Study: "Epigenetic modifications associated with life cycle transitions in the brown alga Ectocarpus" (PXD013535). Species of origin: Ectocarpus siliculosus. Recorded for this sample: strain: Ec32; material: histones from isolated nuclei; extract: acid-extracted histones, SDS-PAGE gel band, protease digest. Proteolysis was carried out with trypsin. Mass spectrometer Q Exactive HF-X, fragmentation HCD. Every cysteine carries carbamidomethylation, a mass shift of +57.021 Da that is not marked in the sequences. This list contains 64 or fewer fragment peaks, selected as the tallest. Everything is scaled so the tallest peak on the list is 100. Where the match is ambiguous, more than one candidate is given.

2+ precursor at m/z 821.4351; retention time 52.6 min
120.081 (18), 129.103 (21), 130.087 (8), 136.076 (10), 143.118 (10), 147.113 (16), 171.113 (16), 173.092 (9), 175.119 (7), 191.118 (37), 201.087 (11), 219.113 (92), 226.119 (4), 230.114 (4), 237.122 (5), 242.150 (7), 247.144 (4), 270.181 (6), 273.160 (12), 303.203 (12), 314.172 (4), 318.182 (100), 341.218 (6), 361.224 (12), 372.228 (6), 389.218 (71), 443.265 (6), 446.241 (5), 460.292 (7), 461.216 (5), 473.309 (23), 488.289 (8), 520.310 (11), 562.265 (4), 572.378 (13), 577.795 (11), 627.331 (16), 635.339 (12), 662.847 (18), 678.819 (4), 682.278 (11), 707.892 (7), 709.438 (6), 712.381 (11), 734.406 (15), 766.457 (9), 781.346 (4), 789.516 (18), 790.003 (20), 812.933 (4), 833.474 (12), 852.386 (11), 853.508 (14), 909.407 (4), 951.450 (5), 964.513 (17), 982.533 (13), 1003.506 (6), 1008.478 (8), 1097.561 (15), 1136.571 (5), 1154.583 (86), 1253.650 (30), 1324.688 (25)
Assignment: AFVAVGDESGHVGLGVK (confidence 99%)
Modifications: none
Formula: C73H116N20O23
Error: +2.1 ppm
Backbone bonds with an ion: 12 of 16
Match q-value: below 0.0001
Protein: Small ribosomal subunit protein uS5 (Esi_0345_0012, D7FYI4)
Protein positions: 123-139
Taxon: Ectocarpus siliculosus
Neutral mass: 1640.856 Da
Residues the ladder does not order: A1-F2, E8-S9, G13-L14, G15-V16
Matched peaks: 318.182 b3, 219.113 b2, 1154.583 y12, 389.218 b4, 191.118 a2, 1253.650 y13, 1324.688 y14, 473.309 y5, 129.103 y1-H2O, 662.847 y14^2, 120.081 imm(F), 147.113 y1, 627.331 y13^2, 171.113 VA internal, 1097.561 y11, 982.533 y10, 572.378 y6, 361.224 a4, 303.203 y3, 577.795 y12^2, 712.381 y15^2, 143.118 VA-CO internal, 766.457 y8, 488.289 b5, 130.087 y1-NH3, 460.292 a5, 709.438 y7, 270.181 VAV internal, 1136.571 y12-H2O, 247.144 FV internal